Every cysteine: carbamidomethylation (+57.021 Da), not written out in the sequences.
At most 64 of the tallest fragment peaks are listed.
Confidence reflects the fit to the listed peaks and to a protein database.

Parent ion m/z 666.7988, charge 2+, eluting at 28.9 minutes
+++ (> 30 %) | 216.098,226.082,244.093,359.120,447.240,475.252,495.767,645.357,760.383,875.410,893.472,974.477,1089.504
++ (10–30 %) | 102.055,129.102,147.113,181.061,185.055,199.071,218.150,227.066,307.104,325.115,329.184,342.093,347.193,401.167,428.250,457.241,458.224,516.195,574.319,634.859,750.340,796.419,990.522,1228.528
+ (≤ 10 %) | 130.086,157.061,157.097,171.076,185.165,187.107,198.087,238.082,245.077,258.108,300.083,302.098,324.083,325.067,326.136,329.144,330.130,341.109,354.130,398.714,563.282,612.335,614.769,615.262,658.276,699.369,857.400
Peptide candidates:
1. NEDVDDAVQEAK: confident
Modified residues: none
Monoisotopic mass: 1331.5841 Da
Explained intensity: 65%
Backbone bonds with an ion: 10 of 11
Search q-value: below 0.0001
Protein match: Plastid division protein PDV1 (KIW84_061109, A0A9D4W4S0)
Order taken from the database: N1-E2
Ion assignments: 102.055 (imm. E), 129.102 (y1-18), 130.086 (y1-17), 147.113 (y1), 216.098 (a2), 218.150 (y2), 226.082 (b2-18), 227.066 (b2-17), 244.093 (b2), 245.077 (int. ED), 258.108 (int. QE), 302.098 (int. DDA), 329.144 (int. QEA), 329.184 (y3-18), 330.130 (int. DVD), 341.109 (b3-18), 342.093 (b3-17), 347.193 (y3), 359.120 (b3), 401.167 (int. VDDA), 457.241 (y4-18), 458.224 (y4-17), 475.252 (y4), 574.319 (y5), 645.357 (y6), 760.383 (y7), 857.400 (y8-18), 875.410 (y8), 974.477 (y9), 1089.504 (y10)

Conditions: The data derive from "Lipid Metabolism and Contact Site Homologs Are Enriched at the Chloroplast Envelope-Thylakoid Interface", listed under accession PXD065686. The sample comes from Lathyrus oleraceus. Conditions of this sample: material: chloroplast membrane fraction; extract: sucrose gradient membrane fraction, in-gel tryptic digest. The protein sample was treated with trypsin for digestion. The measurements were made on Orbitrap Eclipse.